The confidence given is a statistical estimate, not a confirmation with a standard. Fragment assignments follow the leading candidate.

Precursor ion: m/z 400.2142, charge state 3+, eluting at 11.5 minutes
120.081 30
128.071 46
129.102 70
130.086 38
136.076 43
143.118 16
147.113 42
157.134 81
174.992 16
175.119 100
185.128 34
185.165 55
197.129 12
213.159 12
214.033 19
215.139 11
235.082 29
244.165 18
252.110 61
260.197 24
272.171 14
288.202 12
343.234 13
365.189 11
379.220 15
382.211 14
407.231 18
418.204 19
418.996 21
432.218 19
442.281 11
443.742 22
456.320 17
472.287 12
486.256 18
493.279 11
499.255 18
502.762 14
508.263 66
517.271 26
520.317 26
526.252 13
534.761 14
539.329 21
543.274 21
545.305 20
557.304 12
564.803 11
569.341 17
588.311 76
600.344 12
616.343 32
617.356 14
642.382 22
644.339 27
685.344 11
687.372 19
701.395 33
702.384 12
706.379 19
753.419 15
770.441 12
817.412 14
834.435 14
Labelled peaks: 129.102 (y1-H2O); 130.086 (y1-NH3); 147.113 (y1); 260.197 (y2); 343.234 (y3-CH4SO); 365.189 (b3); 407.231 (y3); 456.320 (y4-CH4SO); 486.256 (y8 2+); 520.317 (y4); 534.761 (y9-NH3 2+); 543.274 (y9 2+); 642.382 (y6-CH4SO); 706.379 (y6); 770.441 (y7-CH4SO); 817.412 (y7-NH3); 834.435 (y7)
Best candidate: LNHQGELM[+15.9949]LK 0.99
Formula: C51H87N15O16S
Error: +2.6 ppm
Explained intensity: 24%
Backbone bonds with an ion: 8 of 9
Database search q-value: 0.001
Source protein: Microtubule-actin cross-linking factor 1, isoforms 6/7 (Macf1, Q69ZZ9)
Order not fixed by the main ion series: G5-E6

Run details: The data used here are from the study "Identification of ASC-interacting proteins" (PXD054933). Sample from Mus musculus. Experimental condition: material: bone marrow-derived macrophages; genotype: Asc knockout; treatment: LPS plus ATP; dose: LPS 500 ng/mL, ATP 5 mM; extract: anti-ASC immunoprecipitation. The proteins had been digested by trypsin. Which instrument and fragmentation? Q Exactive HF and HCD.